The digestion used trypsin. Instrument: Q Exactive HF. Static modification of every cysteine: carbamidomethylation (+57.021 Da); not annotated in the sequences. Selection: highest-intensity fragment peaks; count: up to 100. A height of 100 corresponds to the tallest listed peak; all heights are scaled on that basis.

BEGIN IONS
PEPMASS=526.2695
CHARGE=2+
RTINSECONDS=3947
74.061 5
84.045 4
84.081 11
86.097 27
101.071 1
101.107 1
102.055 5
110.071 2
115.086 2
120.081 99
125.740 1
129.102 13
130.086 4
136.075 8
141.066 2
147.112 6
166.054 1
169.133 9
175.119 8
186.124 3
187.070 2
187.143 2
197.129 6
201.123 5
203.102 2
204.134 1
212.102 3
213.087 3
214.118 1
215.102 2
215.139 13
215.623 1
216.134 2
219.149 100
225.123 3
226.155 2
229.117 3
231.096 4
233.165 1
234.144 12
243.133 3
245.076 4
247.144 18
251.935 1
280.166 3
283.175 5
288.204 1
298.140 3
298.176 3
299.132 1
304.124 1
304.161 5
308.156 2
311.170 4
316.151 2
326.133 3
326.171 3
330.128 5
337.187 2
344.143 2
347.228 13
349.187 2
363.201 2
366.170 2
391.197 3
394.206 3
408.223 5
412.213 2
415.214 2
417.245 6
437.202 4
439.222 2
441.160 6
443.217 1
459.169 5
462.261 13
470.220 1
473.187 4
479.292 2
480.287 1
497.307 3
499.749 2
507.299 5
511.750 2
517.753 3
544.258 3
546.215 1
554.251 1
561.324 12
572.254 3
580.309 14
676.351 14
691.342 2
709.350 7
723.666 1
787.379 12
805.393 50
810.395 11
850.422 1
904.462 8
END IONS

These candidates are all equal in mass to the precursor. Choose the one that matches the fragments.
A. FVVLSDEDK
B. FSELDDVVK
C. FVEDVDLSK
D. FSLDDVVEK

Best fit: C

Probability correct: 99%
Peaks accounted for: 147.112 (y1 +K) | 234.144 (y2 +S) | 347.228 (y3 +L) | 561.324 (y5 +VD) | 676.351 (y6 +D) | 805.393 (y7 +E) | 904.462 (y8 +V) | 247.144 (b2 +FV) | 129.102 (y1-18) | 130.086 (y1-17) | 216.134 (y2-18) | 787.379 (y7-18) | 219.149 (a2) | 517.753 (parent-17^2+) | 201.123 (internal LS) | 215.102 (internal DV) | 229.117 (internal VE) | 245.076 (internal ED) | 298.140 (internal DLS-18) | 316.151 (internal DLS) | 326.133 (internal VED-18) | 330.128 (internal DVD) | 344.143 (internal VED) | 459.169 (internal EDVD) | 84.045 (E-18 immonium) | 84.081 (K-17 immonium) | 86.097 (L/I immonium) | 101.107 (K immonium) | 102.055 (E immonium) | 120.081 (F immonium)
Likely co-fragmented peptide: ELTEYIER (2+), giving 175.119 (y1) | 243.133 (b2) | 304.161 (y2) | 417.245 (y3) | 580.309 (y4) | 709.350 (y5) | 810.395 (y6)